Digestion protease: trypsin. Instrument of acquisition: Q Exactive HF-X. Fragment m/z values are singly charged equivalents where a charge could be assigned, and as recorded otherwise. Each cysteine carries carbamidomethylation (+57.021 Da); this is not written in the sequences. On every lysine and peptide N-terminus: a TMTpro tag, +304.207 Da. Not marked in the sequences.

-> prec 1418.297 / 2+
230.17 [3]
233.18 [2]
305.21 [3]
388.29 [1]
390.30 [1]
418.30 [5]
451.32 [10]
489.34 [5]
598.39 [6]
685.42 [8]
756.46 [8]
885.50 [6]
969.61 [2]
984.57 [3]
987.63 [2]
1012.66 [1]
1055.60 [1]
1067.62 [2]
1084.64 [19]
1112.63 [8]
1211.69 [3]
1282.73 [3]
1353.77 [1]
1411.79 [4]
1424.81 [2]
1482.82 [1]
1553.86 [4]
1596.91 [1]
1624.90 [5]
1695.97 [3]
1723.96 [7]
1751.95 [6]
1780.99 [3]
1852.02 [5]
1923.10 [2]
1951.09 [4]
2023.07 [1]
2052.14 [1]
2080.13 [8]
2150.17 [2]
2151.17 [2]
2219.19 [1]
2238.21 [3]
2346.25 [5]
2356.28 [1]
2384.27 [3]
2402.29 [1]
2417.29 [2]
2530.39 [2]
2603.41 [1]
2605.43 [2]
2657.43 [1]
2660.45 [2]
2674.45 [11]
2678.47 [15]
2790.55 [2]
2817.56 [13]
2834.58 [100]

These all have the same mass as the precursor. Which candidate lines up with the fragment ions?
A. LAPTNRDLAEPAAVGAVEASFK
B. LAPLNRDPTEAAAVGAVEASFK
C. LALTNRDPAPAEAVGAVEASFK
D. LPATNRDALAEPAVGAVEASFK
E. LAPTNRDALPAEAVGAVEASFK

LAPLNRDPTEAAAVGAVEASFK, listed as B.

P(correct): 99%
Ions assigned: 451.32 y1 +K | 598.39 y2 +F | 685.42 y3 +S | 756.46 y4 +A | 885.50 y5 +E | 984.57 y6 +V | 1055.60 y7 +A | 1112.63 y8 +G | 1211.69 y9 +V | 1353.77 y11 +AA | 1424.81 y12 +A | 1751.95 y15 +PTE | 2023.07 y17 +RD | 418.30 b1 +L | 489.34 b2 +A | 969.61 b6 | 1084.64 b7 +D | 1282.73 b9 +PT | 1411.79 b10 +E | 1482.82 b11 +A | 1553.86 b12 +A | 1624.90 b13 +A | 1723.96 b14 +V | 1780.99 b15 +G | 1852.02 b16 +A | 1951.09 b17 +V | 2080.13 b18 +E | 2151.17 b19 +A | 2238.21 b20 +S | 1067.62 b7-17 | 390.30 a1 | 1596.91 a13 | 1695.97 a14 | 1923.10 a17 | 2052.14 a18 | 305.21 tag ion